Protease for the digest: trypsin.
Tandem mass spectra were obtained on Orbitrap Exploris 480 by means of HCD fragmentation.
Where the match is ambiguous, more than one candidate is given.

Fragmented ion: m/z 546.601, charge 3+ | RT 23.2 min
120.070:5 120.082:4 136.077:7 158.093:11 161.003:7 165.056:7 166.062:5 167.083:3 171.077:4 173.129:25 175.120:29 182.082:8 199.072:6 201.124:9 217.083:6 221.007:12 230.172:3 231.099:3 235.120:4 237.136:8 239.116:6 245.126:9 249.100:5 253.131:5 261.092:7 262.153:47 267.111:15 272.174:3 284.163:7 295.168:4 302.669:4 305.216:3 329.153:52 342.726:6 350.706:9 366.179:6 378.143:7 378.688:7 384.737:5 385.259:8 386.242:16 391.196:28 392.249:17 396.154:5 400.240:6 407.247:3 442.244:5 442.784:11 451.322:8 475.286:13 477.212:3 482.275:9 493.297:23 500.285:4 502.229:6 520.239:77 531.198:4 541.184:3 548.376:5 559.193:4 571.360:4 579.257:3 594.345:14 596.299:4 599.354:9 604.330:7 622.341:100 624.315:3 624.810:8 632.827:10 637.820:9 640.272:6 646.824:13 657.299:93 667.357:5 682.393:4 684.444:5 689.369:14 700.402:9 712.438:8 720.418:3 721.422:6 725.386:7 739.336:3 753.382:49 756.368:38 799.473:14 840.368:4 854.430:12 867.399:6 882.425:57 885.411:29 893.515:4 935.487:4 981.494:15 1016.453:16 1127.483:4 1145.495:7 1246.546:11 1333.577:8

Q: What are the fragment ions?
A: y1-17 at 158.093 | y1 at 175.120 | ES-18 internal at 199.072 | ES internal at 217.083 | TE internal at 231.099 | VH internal at 237.136 | HE-28 internal at 239.116 | y2-17 at 245.126 | HE-18 internal at 249.100 | EM internal at 261.092 | y2 at 262.153 | HE internal at 267.111 | intact tag at 305.216 | y5^2 at 329.153 | EVH internal at 366.179 | HEE-18 internal at 378.143 | y6^2 at 378.688 | y3 at 391.196 | b1 at 392.249 | HEE internal at 396.154 | b2-18 at 475.286 | b2 at 493.297 | y4-18 at 502.229 | y4 at 520.239 | a3 at 594.345 | b3-18 at 604.330 | b3 at 622.341 | y5-17 at 640.272 | y5 at 657.299 | a4 at 725.386 | y6-17 at 739.336 | b4 at 753.382 | y6 at 756.368 | a5 at 854.430 | y7-18 at 867.399 | b5 at 882.425 | y7 at 885.411 | b6 at 981.494 | y8 at 1016.453 | y9-18 at 1127.483 | y9 at 1145.495 | y10 at 1246.546

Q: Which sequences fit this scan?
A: [TMTpro]-STEMEVHEESR, probability 0.99

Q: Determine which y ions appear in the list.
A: y1, y2, y3, y4, y5, y6, y7, y8, y9 and y10.

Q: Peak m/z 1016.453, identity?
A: Ion y8 is the peak at m/z 1016.453: the last 8 residues (MEVHEESR), charge 1+.